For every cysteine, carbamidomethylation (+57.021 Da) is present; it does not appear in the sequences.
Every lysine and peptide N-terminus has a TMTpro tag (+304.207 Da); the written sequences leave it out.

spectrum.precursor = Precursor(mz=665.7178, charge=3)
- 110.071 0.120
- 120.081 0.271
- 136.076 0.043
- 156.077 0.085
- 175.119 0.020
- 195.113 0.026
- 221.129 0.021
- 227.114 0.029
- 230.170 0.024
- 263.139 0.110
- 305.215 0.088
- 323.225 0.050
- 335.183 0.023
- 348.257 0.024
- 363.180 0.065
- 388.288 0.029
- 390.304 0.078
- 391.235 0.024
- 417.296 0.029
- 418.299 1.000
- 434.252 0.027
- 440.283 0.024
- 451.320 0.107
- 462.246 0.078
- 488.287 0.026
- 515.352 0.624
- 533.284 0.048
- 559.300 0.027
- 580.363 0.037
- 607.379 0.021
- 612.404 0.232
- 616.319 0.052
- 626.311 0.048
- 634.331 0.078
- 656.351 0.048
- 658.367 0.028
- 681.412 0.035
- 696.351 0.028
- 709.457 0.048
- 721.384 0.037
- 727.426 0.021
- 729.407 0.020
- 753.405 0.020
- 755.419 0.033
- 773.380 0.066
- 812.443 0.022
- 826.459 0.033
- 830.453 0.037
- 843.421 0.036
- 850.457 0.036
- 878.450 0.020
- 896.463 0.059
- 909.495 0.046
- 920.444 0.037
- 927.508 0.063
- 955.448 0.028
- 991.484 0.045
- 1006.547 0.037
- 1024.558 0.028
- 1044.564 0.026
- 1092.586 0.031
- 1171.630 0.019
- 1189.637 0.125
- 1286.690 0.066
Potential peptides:
1. IPPPPPPVPAGHVATPF (0.99)
PTMs: only the fixed ones | Precursor mass error: +0.1 ppm | Bonds covered: 8 of 16
Peak labels: imm(H) = 110.071, imm(F) = 120.081, internal PP = 195.113, y2 = 263.139, tag ion = 305.215, internal PAGH = 363.180, a1 = 390.304, internal PPPV = 391.235, b1 = 418.299, internal PAGHV = 462.246, internal PPPPV = 488.287, b2 = 515.352, internal PAGHVA = 533.284, internal PVPAGH = 559.300, b3 = 612.404, b4 = 709.457, y9-H2O = 878.450, y9 = 896.463, y11 = 1092.586, y12-H2O = 1171.630, y12 = 1189.637, y13 = 1286.690

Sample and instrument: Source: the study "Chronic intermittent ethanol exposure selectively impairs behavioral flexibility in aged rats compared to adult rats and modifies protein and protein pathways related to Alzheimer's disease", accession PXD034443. Sample: Rattus norvegicus. Conditions of this sample: material: hippocampus; time: aged (70 weeks old at start); tmt mix: ethanol gavage and water gavage rats; fraction: 9. Cleaved with trypsin. Measurements were performed with Q Exactive HF as the instrument.